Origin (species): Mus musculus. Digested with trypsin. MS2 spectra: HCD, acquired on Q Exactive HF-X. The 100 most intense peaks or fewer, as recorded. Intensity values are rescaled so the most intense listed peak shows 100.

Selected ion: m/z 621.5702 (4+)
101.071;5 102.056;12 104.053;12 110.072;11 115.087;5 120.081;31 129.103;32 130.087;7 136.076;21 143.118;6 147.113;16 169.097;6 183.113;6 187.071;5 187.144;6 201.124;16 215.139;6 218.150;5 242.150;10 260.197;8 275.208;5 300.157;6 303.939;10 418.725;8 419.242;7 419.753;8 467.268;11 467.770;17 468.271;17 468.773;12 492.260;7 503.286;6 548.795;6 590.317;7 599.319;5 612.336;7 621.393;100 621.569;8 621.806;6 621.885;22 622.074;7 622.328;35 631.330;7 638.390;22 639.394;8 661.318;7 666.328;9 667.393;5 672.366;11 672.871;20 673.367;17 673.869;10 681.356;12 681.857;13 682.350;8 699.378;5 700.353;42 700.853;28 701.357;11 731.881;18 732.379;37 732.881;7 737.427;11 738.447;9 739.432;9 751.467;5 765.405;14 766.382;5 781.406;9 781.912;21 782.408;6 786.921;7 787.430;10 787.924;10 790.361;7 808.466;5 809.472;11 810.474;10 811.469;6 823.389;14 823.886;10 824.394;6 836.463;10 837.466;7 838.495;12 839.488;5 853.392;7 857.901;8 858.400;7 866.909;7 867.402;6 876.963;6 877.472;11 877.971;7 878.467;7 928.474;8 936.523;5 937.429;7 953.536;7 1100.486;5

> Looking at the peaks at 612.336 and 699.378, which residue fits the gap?
They sit 87.042 apart, and that matches serine (S) (residue mass 87.032).

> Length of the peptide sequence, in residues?
Residues: 22.

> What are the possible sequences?
GRGELVSHFLTSDMDSLSYLKK
Match confidence: secure

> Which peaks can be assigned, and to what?
147.113: y_1, 275.208: y_2, 638.390: y_5, 751.467: y_6, 838.495: y_7, 419.753: y_7^2, 953.536: y_8, 612.336: b_6, 699.378: b_7, 418.725: b_8^2, 492.260: b_9^2, 548.795: b_10^2, 599.319: b_11^2, 700.353: b_13^2, 823.389: b_15^2, 866.909: b_16^2, 129.103: y_1-H2O, 130.087: y_1-NH3, 936.523: y_8-NH3, 681.356: b_7-H2O, 590.317: b_11-H2O^2, 857.901: b_16-H2O^2, 621.569: precursor^4, 300.157: internal GEL, 102.056: imm(E), 104.053: imm(M), 110.072: imm(H), 120.081: imm(F), 136.076: imm(Y), 639.394: y_5 13C, 700.853: b_13^2 13C, 701.357: b_13^2 13C2, 823.886: b_15^2 13C, 824.394: b_15^2 13C2, 858.400: b_16-H2O^2 13C

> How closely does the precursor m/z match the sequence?
Theoretical m/z = 621.5704, thus error = -0.4 ppm.

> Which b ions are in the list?
b6, b7, b8, b9, b10, b11, b13, b15 and b16.

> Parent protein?
Transport and Golgi organization 2 homolog (Tango2, P54797), residues 87 to 108.